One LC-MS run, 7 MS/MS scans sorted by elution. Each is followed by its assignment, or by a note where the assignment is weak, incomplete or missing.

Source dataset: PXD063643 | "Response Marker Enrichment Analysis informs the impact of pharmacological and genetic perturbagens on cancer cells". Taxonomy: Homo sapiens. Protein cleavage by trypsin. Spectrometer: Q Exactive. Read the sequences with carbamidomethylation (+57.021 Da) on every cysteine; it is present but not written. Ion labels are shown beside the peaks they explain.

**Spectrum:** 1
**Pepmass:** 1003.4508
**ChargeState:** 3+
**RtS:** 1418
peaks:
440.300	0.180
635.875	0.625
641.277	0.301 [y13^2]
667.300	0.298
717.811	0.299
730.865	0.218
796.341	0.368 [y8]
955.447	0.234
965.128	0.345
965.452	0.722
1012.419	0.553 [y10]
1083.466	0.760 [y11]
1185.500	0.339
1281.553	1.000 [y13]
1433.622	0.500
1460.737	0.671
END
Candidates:
  [Gln->pyro-Glu]-QEKPAEKPAETPVATS[Phospho]PTATDSTSGDSSR: long shot, 35%
  [Gln->pyro-Glu]-QEKPAEKPAET[Phospho]PVATSPTATDSTSGDSSR: long shot, 20%
Positional isomers that this scan does not fully resolve.

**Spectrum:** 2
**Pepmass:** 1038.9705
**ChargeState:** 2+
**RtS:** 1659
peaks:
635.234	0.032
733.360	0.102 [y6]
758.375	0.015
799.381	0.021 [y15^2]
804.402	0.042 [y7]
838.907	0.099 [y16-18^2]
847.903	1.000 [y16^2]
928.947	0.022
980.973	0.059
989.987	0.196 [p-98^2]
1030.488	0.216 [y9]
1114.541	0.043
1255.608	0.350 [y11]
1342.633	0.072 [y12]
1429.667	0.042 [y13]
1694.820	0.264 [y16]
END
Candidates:
  KSS[Phospho]PPASSPQPEAPTSSWR: very likely, 85%
  KS[Phospho]SPPASSPQPEAPTSSWR: long shot, 5%
Positional isomers that this scan does not fully resolve.
Intensity explained: 93%
Bonds covered: 8 of 18
Organism: Homo sapiens
Order not shown by the fragments: K1-S3, P5-A6, P9-Q10, P11-E12, P14-R19

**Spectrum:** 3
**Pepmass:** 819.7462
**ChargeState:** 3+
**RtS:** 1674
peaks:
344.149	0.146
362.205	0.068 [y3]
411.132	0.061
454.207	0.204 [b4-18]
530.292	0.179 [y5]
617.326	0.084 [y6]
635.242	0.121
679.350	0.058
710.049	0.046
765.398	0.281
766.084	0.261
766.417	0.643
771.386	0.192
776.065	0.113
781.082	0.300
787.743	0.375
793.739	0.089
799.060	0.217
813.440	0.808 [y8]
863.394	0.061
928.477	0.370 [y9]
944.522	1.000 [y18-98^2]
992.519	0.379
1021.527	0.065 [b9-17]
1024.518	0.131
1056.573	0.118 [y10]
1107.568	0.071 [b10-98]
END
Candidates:
  QSQQPMKPIS[Phospho]PVKDPVSPASQK: very likely, 90%
Intensity explained: 46%
Bonds covered: 6 of 21
Organism: Homo sapiens
Order not shown by the fragments: Q1-V12, P15-V16, P18-A19, S20-K22

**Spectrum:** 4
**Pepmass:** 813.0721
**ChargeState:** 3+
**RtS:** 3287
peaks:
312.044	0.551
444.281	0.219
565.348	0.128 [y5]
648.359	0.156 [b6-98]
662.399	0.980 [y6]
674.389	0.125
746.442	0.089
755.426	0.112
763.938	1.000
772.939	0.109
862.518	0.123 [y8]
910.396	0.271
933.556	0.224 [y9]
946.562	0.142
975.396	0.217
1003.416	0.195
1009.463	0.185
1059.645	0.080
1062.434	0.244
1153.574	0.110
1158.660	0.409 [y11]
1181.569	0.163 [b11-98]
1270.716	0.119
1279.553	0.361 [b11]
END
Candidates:
  VERPPS[Phospho]PFSMAPQASLPPVPPR: likely, 75%
  VERPPSPFS[Phospho]MAPQASLPPVPPR: long shot, 15%
Positional isomers that this scan does not fully resolve.
Organism: Homo sapiens

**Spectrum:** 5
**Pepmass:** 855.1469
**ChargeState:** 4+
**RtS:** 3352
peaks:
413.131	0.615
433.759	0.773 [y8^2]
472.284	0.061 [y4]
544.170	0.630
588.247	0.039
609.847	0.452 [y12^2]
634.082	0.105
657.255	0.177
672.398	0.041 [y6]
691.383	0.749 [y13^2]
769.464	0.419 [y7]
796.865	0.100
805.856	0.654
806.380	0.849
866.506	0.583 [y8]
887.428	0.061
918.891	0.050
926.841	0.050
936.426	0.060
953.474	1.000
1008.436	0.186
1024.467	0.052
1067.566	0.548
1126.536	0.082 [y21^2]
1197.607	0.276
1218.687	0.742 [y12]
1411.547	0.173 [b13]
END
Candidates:
  TSSDSALHTS[Phospho]VMNPSPQDTYPGPTPPSILPSR: long shot, 20%
  TSSDS[Phospho]ALHTSVMNPSPQDTYPGPTPPSILPSR: long shot, 15%
  TS[Phospho]SDSALHTSVMNPSPQDTYPGPTPPSILPSR: long shot, 15%
  TSS[Phospho]DSALHTSVMNPSPQDTYPGPTPPSILPSR: long shot, 15%
Positional isomers that this scan does not fully resolve.

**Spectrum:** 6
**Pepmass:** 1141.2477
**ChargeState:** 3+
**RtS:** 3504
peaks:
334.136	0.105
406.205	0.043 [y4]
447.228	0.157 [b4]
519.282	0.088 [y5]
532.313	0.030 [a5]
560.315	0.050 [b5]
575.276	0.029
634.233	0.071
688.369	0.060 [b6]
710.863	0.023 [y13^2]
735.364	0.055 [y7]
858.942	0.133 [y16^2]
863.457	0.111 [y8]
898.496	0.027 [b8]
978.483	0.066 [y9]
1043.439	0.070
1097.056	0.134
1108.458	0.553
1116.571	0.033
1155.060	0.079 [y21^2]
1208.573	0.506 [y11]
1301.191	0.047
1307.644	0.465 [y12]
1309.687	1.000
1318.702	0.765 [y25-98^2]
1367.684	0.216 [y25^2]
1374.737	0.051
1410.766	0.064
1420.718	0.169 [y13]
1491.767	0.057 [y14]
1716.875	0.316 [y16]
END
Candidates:
  LDAFLQPLSKPLS[Phospho]SQPQAIVTEDKTDISSGR: toss-up, 50%
  LDAFLQPLSKPLSS[Phospho]QPQAIVTEDKTDISSGR: toss-up, 40%
  LDAFLQPLS[Phospho]KPLSSQPQAIVTEDKTDISSGR: long shot, 10%
Positional isomers that this scan does not fully resolve.
Organism: Homo sapiens

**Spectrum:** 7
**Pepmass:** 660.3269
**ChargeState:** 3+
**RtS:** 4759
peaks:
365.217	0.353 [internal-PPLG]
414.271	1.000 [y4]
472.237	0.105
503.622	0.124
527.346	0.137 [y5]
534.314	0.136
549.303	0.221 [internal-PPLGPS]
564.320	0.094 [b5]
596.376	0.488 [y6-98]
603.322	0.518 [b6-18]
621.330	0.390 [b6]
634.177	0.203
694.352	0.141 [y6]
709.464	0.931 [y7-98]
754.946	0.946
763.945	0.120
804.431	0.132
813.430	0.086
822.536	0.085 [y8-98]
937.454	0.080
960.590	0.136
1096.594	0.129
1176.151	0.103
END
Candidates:
  QQPPLGPSSS[Phospho]LLS[Phospho]LPGLK: long shot, 35%
  QQPPLGPSS[Phospho]SLLS[Phospho]LPGLK: long shot, 35%
  QQPPLGPS[Phospho]SSLLS[Phospho]LPGLK: long shot, 15%
Positional isomers that this scan does not fully resolve.
Organism: Homo sapiens